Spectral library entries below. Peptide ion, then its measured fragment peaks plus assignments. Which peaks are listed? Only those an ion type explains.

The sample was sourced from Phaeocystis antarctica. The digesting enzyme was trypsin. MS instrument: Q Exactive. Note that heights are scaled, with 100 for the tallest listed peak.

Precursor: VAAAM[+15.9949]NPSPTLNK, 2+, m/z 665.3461
129.102 93 y1-H2O
143.118 33 a2
147.113 27 y1
171.113 100 b2
242.149 31 b3
261.154 27 y2
572.341 67 y5
756.424 99 y7
870.460 29 y8
1017.490 29 y9
Probability: 0.99